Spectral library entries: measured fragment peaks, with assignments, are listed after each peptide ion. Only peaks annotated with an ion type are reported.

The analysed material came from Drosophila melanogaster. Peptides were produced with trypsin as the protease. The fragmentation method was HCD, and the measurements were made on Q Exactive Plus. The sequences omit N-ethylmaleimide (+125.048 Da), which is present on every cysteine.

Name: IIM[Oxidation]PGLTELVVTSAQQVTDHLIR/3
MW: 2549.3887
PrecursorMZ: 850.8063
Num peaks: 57
175.1190 10 y1
199.1805 30 a2
201.1234 8 VT internal
217.0820 3 TD internal
227.1754 35 b2
231.0974 2 TE internal
245.0954 4 M[Oxidation]P internal
261.1269 6 IM[Oxidation] internal
268.1657 5 PGL internal
288.2029 4 y2
302.1173 2 M[Oxidation]PG internal
310.2122 5 b3-CH4SO
344.1817 2 LTE internal
369.2137 3 PGLT internal
374.2109 40 b3
401.2873 3 y3
415.2011 4 IM[Oxidation]PG internal
443.2487 4 TELV internal
498.2570 9 PGLTE internal
528.2867 3 b5
538.3465 16 y4
546.7936 2 y9-NH3^2
611.3402 8 PGLTEL internal
634.3425 4 y11^2
641.3699 2 b6
653.3723 6 y5
676.3541 2 y12-NH3^2
684.8650 6 y12^2
726.4017 9 y20^3
734.3993 8 y13^2
754.4197 24 y6
775.4150 15 y14-NH3^2
783.9343 4 y14^2
829.4698 3 precursor-CH4SO^3
829.8023 6 precursor-CH4SO^3 iso1
840.4746 6 y15^2
853.4890 11 y7
854.4965 12 y7 iso1
904.9990 3 y16^2
947.0146 3 y17-NH3^2
955.5208 14 y17^2
964.5183 2 y8-NH3
981.5474 11 y8
1040.5746 7 y19^2
1080.0969 8 y20-H2O^2
1089.0996 100 y20^2
1092.5839 4 y9-NH3
1109.6074 13 y9
1130.6135 4 y21-CH4SO^2
1153.6139 2 y21-H2O^2
1162.6176 11 y21^2
1180.6428 11 y10
1267.6761 16 y11
1368.7233 32 y12
1467.7914 28 y13
1566.8613 13 y14
1679.9391 5 y15
Est. probability: 99%